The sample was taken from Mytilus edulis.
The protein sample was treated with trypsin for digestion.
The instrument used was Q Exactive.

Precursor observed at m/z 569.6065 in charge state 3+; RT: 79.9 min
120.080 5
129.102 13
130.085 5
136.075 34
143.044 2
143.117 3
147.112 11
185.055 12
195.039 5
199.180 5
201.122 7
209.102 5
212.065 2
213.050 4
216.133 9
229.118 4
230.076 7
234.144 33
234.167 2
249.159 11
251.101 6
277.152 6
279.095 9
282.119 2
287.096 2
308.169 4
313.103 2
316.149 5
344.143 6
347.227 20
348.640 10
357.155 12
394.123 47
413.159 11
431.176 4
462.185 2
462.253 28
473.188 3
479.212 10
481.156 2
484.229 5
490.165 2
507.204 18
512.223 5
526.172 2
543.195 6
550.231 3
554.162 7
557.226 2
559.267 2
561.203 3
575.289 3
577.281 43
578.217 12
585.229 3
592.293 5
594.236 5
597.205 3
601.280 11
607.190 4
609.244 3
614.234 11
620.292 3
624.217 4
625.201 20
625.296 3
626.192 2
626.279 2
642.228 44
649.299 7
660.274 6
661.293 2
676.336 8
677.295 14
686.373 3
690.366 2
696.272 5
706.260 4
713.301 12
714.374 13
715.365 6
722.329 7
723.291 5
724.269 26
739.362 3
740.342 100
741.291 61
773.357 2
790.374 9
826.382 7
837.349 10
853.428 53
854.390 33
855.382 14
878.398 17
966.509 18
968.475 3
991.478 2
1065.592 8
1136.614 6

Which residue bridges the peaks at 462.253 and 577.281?
The peaks are 115.028 apart, matching aspartate (D) with residue mass 115.027.

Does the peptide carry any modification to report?
Yes, the peptide is modified: oxidation on M4.

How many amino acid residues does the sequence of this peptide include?
Peptide length = 15 residues.

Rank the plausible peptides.
DNGM[+15.9949]HAVIIYDDLSK, probability 99%

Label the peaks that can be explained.
y1 = 147.112, y2 = 234.144, y3 = 347.227, y4 = 462.253, y5 = 577.281, y6 = 740.342, y7 = 853.428, y8 = 966.509, y9 = 1065.592, y10 = 1136.614, y13++ = 739.362, b2 = 230.076, b3 = 287.096, b6 = 642.228, b7 = 741.291, b8 = 854.390, b9++ = 484.229, y1-H2O = 129.102, y1-NH3 = 130.085, y2-H2O = 216.133, y5-H2O = 559.267, y6-H2O = 722.329, b2-H2O = 212.065, b2-NH3 = 213.050, b5-NH3 = 554.162, b6-H2O = 624.217, b6-NH3 = 625.201, b6-NH3++ = 313.103, b7-CH4SO = 677.295, b7-H2O = 723.291, b7-NH3 = 724.269, b8-NH3 = 837.349, a6 = 614.234, a7 = 713.301, a8 = 826.382, internal LS = 201.122, internal HA = 209.102, internal DL = 229.118, internal IY-CO = 249.159, internal YD-CO = 251.101, internal IY = 277.152, internal YD = 279.095, internal HAV = 308.169, internal DLS = 316.149, internal DDL = 344.143, internal YDD = 394.123, internal GM[+15.9949]HA = 413.159, internal DDLS = 431.176, internal IYDD = 507.204, immonium Y = 136.075

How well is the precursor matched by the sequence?
theoretical_mz=569.6067; error=-0.3 ppm.